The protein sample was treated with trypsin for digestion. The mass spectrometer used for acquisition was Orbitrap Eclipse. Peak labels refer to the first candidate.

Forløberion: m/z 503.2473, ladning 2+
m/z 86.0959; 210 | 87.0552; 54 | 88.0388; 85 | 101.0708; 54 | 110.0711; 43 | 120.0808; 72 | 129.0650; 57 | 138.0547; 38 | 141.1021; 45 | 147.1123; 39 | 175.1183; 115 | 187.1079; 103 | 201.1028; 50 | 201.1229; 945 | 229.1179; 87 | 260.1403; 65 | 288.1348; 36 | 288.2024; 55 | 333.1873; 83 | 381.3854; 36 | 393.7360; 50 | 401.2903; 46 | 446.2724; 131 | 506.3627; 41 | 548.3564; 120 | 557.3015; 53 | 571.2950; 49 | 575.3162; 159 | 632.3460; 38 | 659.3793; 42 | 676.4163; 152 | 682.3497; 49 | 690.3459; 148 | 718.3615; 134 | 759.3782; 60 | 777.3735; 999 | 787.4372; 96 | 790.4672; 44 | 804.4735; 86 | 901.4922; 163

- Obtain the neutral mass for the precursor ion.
  Neutral mass = 2 × (m/z − 1.00728) = 1004.480 Da.

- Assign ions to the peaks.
  y1 +R (175.12), y3 +GT (333.19), y4 +L (446.27), y5 +E (575.32), y6 +D (690.35), y7 +S (777.37), b2 +DI (229.12), y5-18 (557.30), a1 (88.04), a2 (201.12), immonium L/I (86.10)

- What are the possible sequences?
  DISDELGTR
Conf.: 0.99
Looks chimeric with: NSQQFLLR [z=2] - y2 (288.20), y3 (401.29), y4 (548.36), y5 (676.42), y6 (804.47)